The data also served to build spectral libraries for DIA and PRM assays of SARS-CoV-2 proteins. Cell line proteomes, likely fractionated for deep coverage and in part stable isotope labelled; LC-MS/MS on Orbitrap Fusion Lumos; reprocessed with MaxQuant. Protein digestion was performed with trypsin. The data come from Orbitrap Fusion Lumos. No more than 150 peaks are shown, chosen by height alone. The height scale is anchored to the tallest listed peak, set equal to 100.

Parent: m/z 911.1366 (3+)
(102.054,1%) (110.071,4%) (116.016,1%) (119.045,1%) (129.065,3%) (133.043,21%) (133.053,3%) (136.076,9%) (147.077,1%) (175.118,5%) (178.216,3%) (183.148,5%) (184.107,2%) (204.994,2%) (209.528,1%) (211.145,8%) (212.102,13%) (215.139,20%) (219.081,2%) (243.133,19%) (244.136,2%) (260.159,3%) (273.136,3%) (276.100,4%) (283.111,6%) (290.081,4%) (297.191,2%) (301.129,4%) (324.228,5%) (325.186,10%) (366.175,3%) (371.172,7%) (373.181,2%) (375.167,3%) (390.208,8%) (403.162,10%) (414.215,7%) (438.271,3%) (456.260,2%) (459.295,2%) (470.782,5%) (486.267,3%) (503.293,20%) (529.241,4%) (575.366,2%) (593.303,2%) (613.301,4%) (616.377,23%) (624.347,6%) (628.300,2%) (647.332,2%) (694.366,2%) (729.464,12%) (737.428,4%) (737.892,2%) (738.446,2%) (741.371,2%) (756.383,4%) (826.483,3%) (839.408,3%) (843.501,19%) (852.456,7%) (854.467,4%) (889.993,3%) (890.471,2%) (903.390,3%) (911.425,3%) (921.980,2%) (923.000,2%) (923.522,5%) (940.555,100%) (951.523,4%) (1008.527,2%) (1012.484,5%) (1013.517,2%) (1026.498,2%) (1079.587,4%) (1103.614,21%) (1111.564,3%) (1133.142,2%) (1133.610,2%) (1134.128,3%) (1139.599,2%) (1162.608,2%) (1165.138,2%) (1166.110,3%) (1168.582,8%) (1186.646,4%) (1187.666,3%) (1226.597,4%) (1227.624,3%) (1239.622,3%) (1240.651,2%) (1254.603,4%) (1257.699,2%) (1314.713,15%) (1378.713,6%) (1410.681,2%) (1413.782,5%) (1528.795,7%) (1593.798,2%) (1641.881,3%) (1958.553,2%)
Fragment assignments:
102.054: immonium E
110.071: immonium H
129.065: GA internal
133.043: immonium C(cam)
136.076: immonium Y
175.118: y1
183.148: PL-CO internal
184.107: PN-CO internal
211.145: PL internal
212.102: PN internal
215.139: a2
219.081: AM(ox) internal
243.133: b2
244.136: b2 13C
273.136: YH-CO internal
276.100: GAM(ox) internal
290.081: EC(cam) internal
301.129: YH internal
324.228: PLI internal
325.186: PNI internal
366.175: HLD internal
371.172: C(cam)PL internal
373.181: y3-NH3
375.167: a3
390.208: y3
403.162: b3
414.215: IYH internal
438.271: PNII internal
470.782: y8^2
486.267: y4-NH3
503.293: y4
529.241: YHLD internal
613.301: b5
616.377: y5
624.347: PLIYH internal
729.464: y6
737.428: PLIYHL internal
741.371: b13^2
826.483: y7-NH3
843.501: y7
921.980: y16^2
923.522: y8-NH3
940.555: y8
1026.498: b8
1103.614: y9
1139.599: b9
1162.608: b20-H2O^2
1186.646: y10-CH4SO
1254.603: b10
1257.699: y11-CH4SO
1314.713: y12-CH4SO
1378.713: y12
1413.782: y13-CH4SO
1641.881: y15-CH4SO
Candidates, best first: {"IEC(cam)PLIYHLDVGAM(ox)YPNIILTNR": "99%"}
Modifications: carbamidomethylation on C3 and oxidation on M14 | Chemical formula: C123H195N31O35S2 | Share of listed intensity explained: 77% | Bonds covered: 17 of 22 | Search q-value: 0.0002